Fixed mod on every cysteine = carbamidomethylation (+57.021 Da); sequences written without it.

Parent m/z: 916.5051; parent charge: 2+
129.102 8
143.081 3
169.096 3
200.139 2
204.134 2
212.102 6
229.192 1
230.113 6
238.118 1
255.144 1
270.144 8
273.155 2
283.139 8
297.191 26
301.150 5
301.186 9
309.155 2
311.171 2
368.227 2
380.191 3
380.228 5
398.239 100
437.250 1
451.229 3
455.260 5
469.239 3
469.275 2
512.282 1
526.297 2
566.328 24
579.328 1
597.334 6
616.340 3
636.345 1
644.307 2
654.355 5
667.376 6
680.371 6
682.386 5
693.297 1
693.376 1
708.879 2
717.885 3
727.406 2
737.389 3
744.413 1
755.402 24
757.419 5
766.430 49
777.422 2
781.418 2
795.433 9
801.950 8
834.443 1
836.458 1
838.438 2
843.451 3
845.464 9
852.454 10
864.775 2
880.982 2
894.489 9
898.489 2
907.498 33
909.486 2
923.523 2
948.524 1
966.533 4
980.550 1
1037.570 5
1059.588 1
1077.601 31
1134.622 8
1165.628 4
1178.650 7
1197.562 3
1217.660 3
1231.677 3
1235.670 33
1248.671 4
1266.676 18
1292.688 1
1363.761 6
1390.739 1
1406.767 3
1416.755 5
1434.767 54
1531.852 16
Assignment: AASAPAKGTPGKGATPAPPGK
Confidence: confident, 99%
Close rivals: none close
Mods: none
Calculated mass: 1830.9952 Da
Explained intensity: 80%
Protein: Treacle protein (TCOF1, Q13428)
Position in protein: 302-322
Peak identities: y2 = 204.13 | y3 = 301.19 | y4 = 398.24 | y5 = 469.28 | y6 = 566.33 | y7 = 667.38 | y9 = 795.43 | y10 = 923.52 | y11 = 980.55 | y12 = 1077.60 | y13 = 1178.65 | y14 = 1235.67 | y15 = 1363.76 | y15^2+ = 682.39 | y18^2+ = 801.95 | y19^2+ = 845.46 | y20^2+ = 880.98 | b2 = 143.08 | b3 = 230.11 | b4 = 301.15 | b6 = 469.24 | b7 = 597.33 | b8 = 654.36 | b9 = 755.40 | b10 = 852.45 | b12 = 1037.57 | b14 = 1165.63 | b15 = 1266.68 | b17 = 1434.77 | b17^2+ = 717.89 | b20^2+ = 843.45 | y1-18 = 129.10 | y4-18 = 380.23 | y9-18 = 777.42 | y12-18 = 1059.59 | y14-18 = 1217.66 | y19-18^2+ = 836.46 | b3-18 = 212.10 | b4-18 = 283.14 | b5-18 = 380.19 | b6-18 = 451.23 | b7-18 = 579.33 | b8-18 = 636.35 | b9-18 = 737.39 | b10-18 = 834.44 | b15-18 = 1248.67 | b17-18 = 1416.76 | b17-18^2+ = 708.88 | a4 = 273.16 | a9 = 727.41 | a17 = 1406.77 | prec-18^2+ = 907.50 | internal-AP = 169.10 | internal-AK = 200.14 | internal-ATP = 270.14 | internal-PAK = 297.19 | internal-APAK = 368.23 | internal-PAKGT = 455.26 | internal-PGKGAT = 512.28

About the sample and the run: Sample species: Homo sapiens. Sample details: strain: HEK293T; material: cells. Digestion: trypsin. The fragments were produced by HCD.